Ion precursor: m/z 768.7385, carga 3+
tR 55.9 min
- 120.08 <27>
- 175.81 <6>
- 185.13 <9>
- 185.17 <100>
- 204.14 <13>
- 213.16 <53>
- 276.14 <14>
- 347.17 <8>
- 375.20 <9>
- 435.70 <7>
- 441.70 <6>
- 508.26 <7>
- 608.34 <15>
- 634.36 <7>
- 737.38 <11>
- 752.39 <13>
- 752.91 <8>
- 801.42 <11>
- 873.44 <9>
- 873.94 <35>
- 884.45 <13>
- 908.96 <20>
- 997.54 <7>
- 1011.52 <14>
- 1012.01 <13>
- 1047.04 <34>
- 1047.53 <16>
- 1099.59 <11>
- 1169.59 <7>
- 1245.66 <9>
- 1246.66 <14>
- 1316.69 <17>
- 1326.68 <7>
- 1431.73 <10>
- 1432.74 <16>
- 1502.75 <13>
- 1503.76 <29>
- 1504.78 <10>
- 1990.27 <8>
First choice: VIAGFAGSVADAFTLFEKFEGK - 90% / VLAGFAGSVADAFTLFEKFEGK - 5%
These differ only by I and L, which have the same mass.
Error: +4.3 ppm
Intensity explained: 57%
Measured neutral mass: 2303.194 Da
Annotated peaks, assuming the first: y2 (204.14); y5 (608.34); y6 (737.38); y7 (884.45); y8 (997.54); y10 (1245.66); y11 (1316.69); y12 (1431.73); y13 (1502.75); y14^2+ (801.42); y16^2+ (873.44); y17^2+ (908.96); b2 (213.16); a2 (185.17); AGF internal (276.14); AGFA internal (347.17); imm F (120.08); y12 isotope (1432.74)

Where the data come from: Species sampled: Desulfofundulus sp. TPOSR. Conditions of this sample: strain: TPOSR (DSM 110707); genome: GCF_011393055.1; material: cells; treatment: lactate (20 mM) as electron donor; time: mid-exponential phase. Enzyme used for proteolysis: trypsin. Fragment spectra were generated by HCD and measured on Orbitrap Exploris 480.